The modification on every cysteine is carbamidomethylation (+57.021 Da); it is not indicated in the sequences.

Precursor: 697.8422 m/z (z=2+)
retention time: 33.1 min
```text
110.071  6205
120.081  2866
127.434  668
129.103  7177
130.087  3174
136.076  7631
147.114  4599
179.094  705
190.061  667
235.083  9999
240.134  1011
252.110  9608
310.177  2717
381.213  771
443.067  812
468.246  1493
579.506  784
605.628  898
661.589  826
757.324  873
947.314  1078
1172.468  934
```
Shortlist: {"NHYNDLAVSAYK": 0.99}
Formula: C62H91N17O20; Monoisotopic mass: 1393.6626 Da; Mass error: +5.2 ppm; Matched intensity: 83%; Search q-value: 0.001; Precursor neutral mass: 1393.670 Da; Residues the ladder does not order: N1-H2, Y3-L6, A7-V8
Annotation:
```text
110.071  6205 imm. H
120.081  2866 unassigned
127.434  668 unassigned
129.103  7177 y1-H2O
130.087  3174 y1-NH3
136.076  7631 imm. Y
147.114  4599 y1
179.094  705 unassigned
190.061  667 unassigned
235.083  9999 b2-NH3
240.134  1011 unassigned
252.110  9608 b2
310.177  2717 y2
381.213  771 y3
443.067  812 unassigned
468.246  1493 y4
579.506  784 unassigned
605.628  898 unassigned
661.589  826 unassigned
757.324  873 b6
947.314  1078 unassigned
1172.468  934 unassigned
```

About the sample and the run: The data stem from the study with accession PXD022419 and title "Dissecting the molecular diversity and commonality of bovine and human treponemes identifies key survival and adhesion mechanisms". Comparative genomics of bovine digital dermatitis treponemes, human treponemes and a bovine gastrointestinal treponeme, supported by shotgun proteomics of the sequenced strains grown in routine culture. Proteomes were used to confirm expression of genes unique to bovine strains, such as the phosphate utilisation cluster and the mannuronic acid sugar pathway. Recorded for this sample: material: cell pellet. Proteolytic enzyme: trypsin. The instrument was Q Exactive.